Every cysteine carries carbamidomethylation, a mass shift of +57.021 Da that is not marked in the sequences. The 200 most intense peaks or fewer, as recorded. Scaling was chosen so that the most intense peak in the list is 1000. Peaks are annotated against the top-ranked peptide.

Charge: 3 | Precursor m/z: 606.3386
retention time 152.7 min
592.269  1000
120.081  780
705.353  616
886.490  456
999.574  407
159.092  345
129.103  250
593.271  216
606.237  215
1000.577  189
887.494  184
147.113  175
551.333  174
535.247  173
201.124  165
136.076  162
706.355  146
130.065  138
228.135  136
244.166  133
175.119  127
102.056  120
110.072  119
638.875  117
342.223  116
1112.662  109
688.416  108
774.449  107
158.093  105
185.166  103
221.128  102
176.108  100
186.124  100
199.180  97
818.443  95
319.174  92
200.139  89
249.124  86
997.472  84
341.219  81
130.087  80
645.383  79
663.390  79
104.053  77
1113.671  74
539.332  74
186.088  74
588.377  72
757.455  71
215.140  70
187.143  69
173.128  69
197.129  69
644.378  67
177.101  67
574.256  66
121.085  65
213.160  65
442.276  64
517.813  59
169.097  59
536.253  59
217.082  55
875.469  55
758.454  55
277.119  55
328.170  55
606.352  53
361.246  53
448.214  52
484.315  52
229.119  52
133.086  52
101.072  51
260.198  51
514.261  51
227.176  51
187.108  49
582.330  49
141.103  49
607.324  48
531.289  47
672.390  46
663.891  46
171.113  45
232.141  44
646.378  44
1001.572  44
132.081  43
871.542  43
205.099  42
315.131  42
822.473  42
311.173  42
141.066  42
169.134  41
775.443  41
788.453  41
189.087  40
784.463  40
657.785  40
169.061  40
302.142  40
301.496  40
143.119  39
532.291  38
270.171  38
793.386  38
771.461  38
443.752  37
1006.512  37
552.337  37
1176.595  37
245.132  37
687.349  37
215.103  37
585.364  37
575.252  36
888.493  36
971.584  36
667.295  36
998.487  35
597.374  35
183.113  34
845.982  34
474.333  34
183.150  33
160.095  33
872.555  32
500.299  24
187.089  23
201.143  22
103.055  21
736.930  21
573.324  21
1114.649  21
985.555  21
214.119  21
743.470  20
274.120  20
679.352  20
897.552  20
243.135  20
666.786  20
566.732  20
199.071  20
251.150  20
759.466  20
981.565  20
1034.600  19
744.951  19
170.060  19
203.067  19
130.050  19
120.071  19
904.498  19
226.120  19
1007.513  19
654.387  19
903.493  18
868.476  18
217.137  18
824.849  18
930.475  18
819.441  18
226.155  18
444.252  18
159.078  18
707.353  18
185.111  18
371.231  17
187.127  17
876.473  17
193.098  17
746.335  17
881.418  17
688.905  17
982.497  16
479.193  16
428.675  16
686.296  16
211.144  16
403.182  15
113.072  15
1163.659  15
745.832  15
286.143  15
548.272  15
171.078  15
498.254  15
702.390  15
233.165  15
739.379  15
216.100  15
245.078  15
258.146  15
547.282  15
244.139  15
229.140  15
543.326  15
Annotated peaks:
102.056: E immonium
158.093: y1-NH3
175.119: y1
216.100: y4-NH3++
232.141: y2
258.146: internal-LGS
302.142: y3-NH3
319.174: y3
371.231: b3
403.182: internal-TSVD
443.752: b8++
444.252: b8++ M+1
448.214: y4
484.315: b4
535.247: y5
536.253: y5 M+1
574.256: y6-H2O
585.364: b5
592.269: y6
593.271: y6 M+1
654.387: b6-H2O
672.390: b6
687.349: y7-H2O
705.353: y7
706.355: y7 M+1
707.353: y7 M+2
743.470: a7
771.461: b7
818.443: y8
819.441: y8 M+1
868.476: b8-H2O
886.490: b8
887.494: b8 M+1
888.493: b8 M+2
971.584: a9
981.565: b9-H2O
999.574: b9
1000.577: b9 M+1
1001.572: b9 M+2
1112.662: b10
1113.671: b10 M+1
Match: KIEITSVDLILGSESGR (0.99)
Molecular formula: C78H137N21O28 | Calculated mass: 1815.9942 Da | Precursor error: -0.1 ppm | Protein's organism: Gallus gallus | Neutral mass: 1815.994 Da | Residues whose order the peaks leave open: K1-E3

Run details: Conditions of this sample: organism: Gallus gallus; fraction: high-pH fraction 7. Digestion enzyme: trypsin. Measured on Q Exactive (HCD).